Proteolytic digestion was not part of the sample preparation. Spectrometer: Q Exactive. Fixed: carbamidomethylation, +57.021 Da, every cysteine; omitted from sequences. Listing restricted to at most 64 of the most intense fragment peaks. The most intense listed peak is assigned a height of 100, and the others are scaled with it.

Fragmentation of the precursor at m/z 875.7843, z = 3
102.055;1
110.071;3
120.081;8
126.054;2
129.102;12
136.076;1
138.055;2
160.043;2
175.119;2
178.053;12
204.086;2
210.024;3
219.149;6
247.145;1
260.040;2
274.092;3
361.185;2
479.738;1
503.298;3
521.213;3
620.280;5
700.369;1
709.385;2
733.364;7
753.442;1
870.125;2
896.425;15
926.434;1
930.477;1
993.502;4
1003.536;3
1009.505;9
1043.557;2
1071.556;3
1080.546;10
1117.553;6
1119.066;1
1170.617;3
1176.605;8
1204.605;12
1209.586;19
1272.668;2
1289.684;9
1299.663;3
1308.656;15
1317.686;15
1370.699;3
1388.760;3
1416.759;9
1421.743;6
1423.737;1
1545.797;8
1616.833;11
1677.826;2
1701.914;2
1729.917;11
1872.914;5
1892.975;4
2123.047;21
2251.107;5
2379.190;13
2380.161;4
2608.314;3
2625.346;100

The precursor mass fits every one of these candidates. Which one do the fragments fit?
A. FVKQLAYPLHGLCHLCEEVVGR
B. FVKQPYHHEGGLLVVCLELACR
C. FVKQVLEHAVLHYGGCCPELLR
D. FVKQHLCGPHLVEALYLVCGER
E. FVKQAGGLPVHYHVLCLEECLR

D

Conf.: 0.99
Ions assigned: imm(E) (102.055); imm(H) (110.071); imm(F) (120.081); imm(Y) (136.076); y1 (175.119); a2 (219.149); b2 (247.145); y3 (361.185); b4 (503.298); y4 (521.213); y5 (620.280); b12-NH3 2+ (700.369); y6 (733.364); b6 (753.442); y7 (896.425); y17 2+ (993.502); b17 2+ (1003.536); y8 (1009.505); y9 (1080.546); y19-NH3 2+ (1117.553); a10 (1176.605); b10 (1204.605); y10 (1209.586); a11 (1289.684); b11-H2O (1299.663); y11 (1308.656); b11 (1317.686); a12 (1388.760); b12 (1416.759); y12 (1421.743); b13 (1545.797); b14 (1616.833); a15 (1701.914); b15 (1729.917); y16 (1872.914); b16 (1892.975); y18 (2123.047); y19 (2251.107); y20 (2379.190); precursor (2625.346)